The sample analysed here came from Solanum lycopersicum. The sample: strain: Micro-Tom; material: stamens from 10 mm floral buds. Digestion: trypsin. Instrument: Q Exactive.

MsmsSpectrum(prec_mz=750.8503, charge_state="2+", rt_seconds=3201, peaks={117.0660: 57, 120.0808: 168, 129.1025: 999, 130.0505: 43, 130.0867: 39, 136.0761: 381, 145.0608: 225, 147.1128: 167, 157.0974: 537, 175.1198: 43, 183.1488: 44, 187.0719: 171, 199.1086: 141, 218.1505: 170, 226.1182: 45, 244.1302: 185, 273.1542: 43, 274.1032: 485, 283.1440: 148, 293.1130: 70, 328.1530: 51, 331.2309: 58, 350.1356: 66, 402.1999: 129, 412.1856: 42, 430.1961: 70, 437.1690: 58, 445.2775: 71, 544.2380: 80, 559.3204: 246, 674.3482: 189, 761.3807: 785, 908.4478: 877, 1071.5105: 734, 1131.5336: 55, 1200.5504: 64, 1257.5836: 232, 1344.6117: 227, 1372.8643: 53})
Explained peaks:
147.1128 → y1
218.1505 → y2
331.2309 → y3
445.2775 → y4
559.3204 → y5
674.3482 → y6
761.3807 → y7
908.4478 → y8
1071.5105 → y9
1200.5504 → y10
1257.5836 → y11
1344.6117 → y12
157.0974 → b2
244.1302 → b3
430.1961 → b5
130.0867 → y1-NH3
226.1182 → b3-H2O
283.1440 → b4-H2O
412.1856 → b5-H2O
129.1025 → a2
402.1999 → a5
117.0660 → SG-CO internal
145.0608 → SG internal
187.0719 → GE internal
274.1032 → SGE internal
293.1130 → EY internal
350.1356 → GEY internal
437.1690 → SGEY internal
120.0808 → immonium F
136.0761 → immonium Y
Proposed peptides:
#1 GVSGEYFSDNNLAK (prob. 99%)
Modified residues: none | Calculated monoisotopic mass: 1499.6892 Da | Matched intensity: 93% | Organism: Solanum lycopersicum | Measured neutral mass: 1499.686 Da